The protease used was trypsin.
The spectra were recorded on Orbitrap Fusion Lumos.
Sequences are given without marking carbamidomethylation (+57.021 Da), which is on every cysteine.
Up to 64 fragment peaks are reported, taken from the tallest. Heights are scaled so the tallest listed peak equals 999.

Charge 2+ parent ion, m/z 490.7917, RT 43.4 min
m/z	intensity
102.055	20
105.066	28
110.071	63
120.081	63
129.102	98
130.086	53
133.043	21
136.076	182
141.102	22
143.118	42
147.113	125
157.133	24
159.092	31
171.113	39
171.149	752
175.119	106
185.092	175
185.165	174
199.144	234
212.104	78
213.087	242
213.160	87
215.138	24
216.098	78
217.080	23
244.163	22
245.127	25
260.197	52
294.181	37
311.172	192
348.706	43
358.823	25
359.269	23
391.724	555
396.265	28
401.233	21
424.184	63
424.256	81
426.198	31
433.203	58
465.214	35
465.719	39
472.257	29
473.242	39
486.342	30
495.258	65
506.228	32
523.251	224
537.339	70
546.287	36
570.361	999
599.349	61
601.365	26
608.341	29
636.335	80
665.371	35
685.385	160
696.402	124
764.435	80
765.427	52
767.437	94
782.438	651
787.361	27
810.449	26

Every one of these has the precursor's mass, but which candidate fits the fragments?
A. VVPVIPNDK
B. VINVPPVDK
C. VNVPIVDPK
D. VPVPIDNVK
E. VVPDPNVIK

Answer: E
Matching the b and y ions to the spectrum gives 6 for A, 2 for B, 2 for C, 2 for D and 8 for E.

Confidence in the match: almost certain, 99%
Labelled peaks: 570.36 y5; 171.15 a2; 782.44 y7; 391.72 y7^2; 213.09 int(PD); 199.14 b2; 523.25 int(PDPNV); 311.17 int(PNV); 185.09 int(PD-28); 185.17 int(VI-28); 685.39 y6; 147.11 y1; 129.10 y1-18; 213.16 int(VI); 424.26 int(PNVI); 764.44 y7-18; 636.34 int(PDPNVI); 212.10 int(PN); 424.18 int(PDPN); 130.09 y1-17; 260.20 y2; 426.20 int(DPNV); 359.27 y3